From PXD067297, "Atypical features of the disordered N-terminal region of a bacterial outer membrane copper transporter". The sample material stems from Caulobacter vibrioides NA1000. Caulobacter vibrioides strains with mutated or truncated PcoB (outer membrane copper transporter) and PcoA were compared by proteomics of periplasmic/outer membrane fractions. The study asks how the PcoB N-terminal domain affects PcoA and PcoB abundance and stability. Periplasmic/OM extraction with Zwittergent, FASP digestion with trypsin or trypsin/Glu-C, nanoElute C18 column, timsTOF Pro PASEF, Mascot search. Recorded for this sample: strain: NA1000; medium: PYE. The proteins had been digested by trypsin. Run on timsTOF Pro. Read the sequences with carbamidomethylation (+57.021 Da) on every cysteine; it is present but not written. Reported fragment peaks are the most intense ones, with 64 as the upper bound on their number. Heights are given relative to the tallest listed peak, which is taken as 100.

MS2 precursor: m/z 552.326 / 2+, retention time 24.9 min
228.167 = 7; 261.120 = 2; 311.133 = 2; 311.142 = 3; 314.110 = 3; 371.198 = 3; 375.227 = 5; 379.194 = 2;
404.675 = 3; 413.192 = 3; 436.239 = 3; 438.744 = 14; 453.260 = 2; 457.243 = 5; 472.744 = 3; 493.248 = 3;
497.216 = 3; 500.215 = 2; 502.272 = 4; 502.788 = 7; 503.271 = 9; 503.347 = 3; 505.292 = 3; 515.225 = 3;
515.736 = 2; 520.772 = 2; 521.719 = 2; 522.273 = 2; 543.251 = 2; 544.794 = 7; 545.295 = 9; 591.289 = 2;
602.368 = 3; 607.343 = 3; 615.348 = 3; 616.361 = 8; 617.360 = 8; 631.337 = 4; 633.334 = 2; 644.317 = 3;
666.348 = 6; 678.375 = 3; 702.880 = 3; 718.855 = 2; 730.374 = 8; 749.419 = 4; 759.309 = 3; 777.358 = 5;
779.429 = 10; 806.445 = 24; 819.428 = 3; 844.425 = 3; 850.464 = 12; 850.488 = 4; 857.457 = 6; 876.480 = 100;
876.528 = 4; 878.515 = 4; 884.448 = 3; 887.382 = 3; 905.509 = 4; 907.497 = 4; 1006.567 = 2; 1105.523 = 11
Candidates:
- VKPYLQLDK: high
Modifications: none | Elemental formula: C52H86N12O14 | Monoisotopic mass: 1102.6386 Da | Intensity explained: 41% | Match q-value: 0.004 | Taxon: Caulobacter vibrioides | Measured neutral mass: 1102.637 Da | Order taken from the database: L5-Q6, L7-K9
Peak labels: {"375.227": "y3", "616.361": "y5", "779.429": "y6", "876.480": "y7", "438.744": "y7++", "502.788": "y8++", "228.167": "b2", "615.348": "int(PYLQL)", "730.374": "int(PYLQLD)"}